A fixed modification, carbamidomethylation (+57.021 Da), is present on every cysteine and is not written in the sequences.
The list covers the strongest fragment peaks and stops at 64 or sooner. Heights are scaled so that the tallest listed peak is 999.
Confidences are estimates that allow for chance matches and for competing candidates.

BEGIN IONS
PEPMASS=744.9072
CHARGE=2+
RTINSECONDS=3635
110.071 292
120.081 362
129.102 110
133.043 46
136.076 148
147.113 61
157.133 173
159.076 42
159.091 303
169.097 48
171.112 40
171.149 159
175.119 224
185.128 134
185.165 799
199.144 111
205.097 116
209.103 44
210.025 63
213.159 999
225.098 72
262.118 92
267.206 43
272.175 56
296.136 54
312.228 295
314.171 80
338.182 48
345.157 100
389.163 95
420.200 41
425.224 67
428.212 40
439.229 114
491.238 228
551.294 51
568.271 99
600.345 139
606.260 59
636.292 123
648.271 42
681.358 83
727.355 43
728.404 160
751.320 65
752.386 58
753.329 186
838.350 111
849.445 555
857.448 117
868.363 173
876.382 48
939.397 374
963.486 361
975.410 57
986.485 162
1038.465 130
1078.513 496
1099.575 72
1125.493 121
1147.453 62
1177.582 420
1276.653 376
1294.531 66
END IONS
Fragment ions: y1+ 175.119, y2+ 338.182, y3+ 439.229, y4+ 568.271, y5+ 681.358, y6+ 752.386, y7+ 849.445, y7++ 425.224, y8+ 963.486, y9+ 1078.513, y10+ 1177.582, y11+ 1276.653, b2+ 213.159, b3+ 312.228, a2+ 185.165, internal AL-CO 157.133, internal PA 169.097, internal VV-CO 171.149, internal AL 185.128, internal VV 199.144, internal VVD 314.171, internal VVDN 428.212, Imm-Y 136.076
What it could be:
  VIVVDNPALETYR, probability 0.99
Modified residues: none
Molecular formula: C67H109N17O21
Theoretical neutral mass: 1487.7984 Da
Explained intensity: 56%
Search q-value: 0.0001
Precursor neutral mass: 1487.800 Da
Residues whose order the peaks leave open: V1-I2

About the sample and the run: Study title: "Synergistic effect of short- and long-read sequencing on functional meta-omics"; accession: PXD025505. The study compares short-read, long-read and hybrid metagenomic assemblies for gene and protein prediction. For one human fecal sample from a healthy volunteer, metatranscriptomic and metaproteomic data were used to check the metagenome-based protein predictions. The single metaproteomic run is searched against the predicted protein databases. Recorded for this sample: organism: human gut metagenome; material: feces; clinical group: healthy; extract: protein fraction from sequential DNA/RNA/protein extraction, in-gel tryptic digest. Proteins were digested with trypsin. MS/MS acquired on Q Exactive HF.